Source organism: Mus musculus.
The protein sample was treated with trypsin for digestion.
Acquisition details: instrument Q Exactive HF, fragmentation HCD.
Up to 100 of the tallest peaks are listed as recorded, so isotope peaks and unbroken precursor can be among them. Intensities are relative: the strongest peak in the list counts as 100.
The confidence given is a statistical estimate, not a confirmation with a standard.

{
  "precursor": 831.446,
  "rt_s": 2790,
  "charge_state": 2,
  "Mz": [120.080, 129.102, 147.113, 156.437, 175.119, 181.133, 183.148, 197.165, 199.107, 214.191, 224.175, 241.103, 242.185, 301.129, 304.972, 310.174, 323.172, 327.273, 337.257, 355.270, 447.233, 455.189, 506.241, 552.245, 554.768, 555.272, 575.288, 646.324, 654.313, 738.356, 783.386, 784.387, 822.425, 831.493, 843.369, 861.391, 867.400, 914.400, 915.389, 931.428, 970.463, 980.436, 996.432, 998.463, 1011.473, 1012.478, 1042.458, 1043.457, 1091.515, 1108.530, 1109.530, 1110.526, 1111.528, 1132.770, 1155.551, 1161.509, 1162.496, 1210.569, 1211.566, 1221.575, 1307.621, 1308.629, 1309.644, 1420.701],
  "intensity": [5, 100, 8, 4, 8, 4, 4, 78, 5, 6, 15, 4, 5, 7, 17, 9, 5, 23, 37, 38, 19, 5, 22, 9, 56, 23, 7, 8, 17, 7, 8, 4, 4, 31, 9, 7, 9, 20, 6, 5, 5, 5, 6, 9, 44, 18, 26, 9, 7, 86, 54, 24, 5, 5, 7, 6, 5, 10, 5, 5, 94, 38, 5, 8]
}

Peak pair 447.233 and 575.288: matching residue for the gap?
Observed 128.055, residue mass 128.059, matched to glutamine (Q).

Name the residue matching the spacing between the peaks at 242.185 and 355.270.
The step is 113.085; leucine or isoleucine (L/I) has residue mass 113.084 and matches it.

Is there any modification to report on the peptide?
No, none.

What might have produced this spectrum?
1) KIIPTLEEYQHYK (confidence 0.99)

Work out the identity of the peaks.
y1-18 129.102 | y1 147.113 | a2 214.191 | b2-18 224.175 | b2 242.185 | y2 310.174 | a3 327.273 | b3-18 337.257 | b3 355.270 | y3 447.233 | y4 575.288 | y10(2+) 654.313 | y5 738.356 | y6 867.400 | y7 996.432 | y8-18 1091.515 | y9 1210.569 | y9 M+1 1211.566 | y10 1307.621 | y10 M+1 1308.629 | y11 1420.701